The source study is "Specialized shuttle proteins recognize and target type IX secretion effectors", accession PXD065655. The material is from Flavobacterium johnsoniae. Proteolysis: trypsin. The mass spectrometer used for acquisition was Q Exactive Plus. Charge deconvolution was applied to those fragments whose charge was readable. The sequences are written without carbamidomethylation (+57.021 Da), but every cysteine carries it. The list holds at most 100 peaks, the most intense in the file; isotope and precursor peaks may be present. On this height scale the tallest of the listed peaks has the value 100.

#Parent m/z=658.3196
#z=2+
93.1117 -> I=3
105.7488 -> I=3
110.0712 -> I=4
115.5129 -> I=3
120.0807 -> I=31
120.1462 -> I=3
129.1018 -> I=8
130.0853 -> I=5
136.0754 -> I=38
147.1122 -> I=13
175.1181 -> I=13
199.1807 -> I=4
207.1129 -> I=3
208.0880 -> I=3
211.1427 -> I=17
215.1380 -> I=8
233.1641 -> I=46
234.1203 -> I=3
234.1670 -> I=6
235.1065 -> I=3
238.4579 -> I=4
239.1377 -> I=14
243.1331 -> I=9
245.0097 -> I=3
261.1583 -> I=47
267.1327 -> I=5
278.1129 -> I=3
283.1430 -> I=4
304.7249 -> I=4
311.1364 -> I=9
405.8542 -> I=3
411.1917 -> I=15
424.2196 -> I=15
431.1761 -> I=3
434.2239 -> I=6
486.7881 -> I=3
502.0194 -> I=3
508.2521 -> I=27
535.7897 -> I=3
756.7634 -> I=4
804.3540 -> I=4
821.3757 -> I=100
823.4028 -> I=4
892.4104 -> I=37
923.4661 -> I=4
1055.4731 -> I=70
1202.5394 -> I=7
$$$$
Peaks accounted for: y1 +R at 175.1181, y4 +GFE at 508.2521, y7 +PTD at 821.3757, y7++ at 411.1917, y8 +A at 892.4104, y9 +Y at 1055.4731, y10 +F at 1202.5394, b2 +IF at 261.1583, b3 +Y at 424.2196, y7-NH3 at 804.3540, a2 at 233.1641, internal-YA-CO at 207.1129, internal-YA at 235.1065, internal-FY-CO at 283.1430, internal-FY at 311.1364, Imm-F at 120.0807, Imm-Y at 136.0754, a2 M+1 at 234.1670
Proposed peptides:
#1 IFYAPTDGFER, 99%
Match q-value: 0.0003
Protein match: Six-hairpin glycosidase (Fjoh_4086, A5FCH4)
Observed mass: 1314.625 Da
Stretches of unproven order: P5-D7, G8-E10